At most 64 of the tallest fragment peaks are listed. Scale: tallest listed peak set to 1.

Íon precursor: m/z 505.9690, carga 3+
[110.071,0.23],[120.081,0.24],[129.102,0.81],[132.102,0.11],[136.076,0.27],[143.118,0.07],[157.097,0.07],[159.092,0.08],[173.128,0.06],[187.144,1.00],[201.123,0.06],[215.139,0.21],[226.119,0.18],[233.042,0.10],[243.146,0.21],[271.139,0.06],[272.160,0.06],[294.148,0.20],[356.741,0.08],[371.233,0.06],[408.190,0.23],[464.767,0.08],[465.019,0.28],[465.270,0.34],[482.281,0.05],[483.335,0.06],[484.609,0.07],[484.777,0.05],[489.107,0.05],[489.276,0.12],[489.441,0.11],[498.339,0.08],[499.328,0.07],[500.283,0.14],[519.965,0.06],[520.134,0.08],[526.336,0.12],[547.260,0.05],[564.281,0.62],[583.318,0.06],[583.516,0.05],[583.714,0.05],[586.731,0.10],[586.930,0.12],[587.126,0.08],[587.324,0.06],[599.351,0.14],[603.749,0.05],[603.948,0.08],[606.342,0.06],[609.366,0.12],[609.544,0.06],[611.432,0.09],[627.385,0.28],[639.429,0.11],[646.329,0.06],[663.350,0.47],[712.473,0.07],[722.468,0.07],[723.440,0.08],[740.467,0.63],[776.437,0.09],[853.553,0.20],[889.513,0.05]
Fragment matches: y2 at 294.148; y3 at 408.190; y5 at 564.281; y6 at 663.350; y7 at 776.437; y8 at 889.513; b2 at 215.139; b3 at 272.160; b4 at 371.233; b5 at 499.328; b6 at 627.385; b7 at 740.467; b8 at 853.553; y5-CH4SO at 500.283; y5-NH3 at 547.260; y6-CH4SO at 599.351; y6-NH3 at 646.329; b6-H2O at 609.366; b7-H2O at 722.468; b7-NH3 at 723.440; a2 at 187.144; a7 at 712.473; internal GV-CO at 129.102; internal GV at 157.097; internal NK at 243.146; internal GVN at 271.139
Top candidate: TLGVKQLIVGVNKM(+15.99)
Estimated probability: 99%
Modified residues: oxidation on M14; Molecular formula: C67H122N18O19S; Calculated mass: 1514.8854 Da; Mass error: -0.2 ppm; Bonds covered: 10 of 13; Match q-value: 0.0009; Neutral mass: 1514.885 Da

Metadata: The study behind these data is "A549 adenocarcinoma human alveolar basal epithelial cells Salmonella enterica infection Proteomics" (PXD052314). Organisms in this study: Escherichia coli and Homo sapiens. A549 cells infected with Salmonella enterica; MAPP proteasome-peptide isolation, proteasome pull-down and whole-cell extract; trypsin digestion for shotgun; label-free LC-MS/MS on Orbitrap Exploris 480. Sample details: strain: A549; material: cells. No protease was used to prepare these peptides. Fragmentation: HCD; instrument: Orbitrap Exploris 480.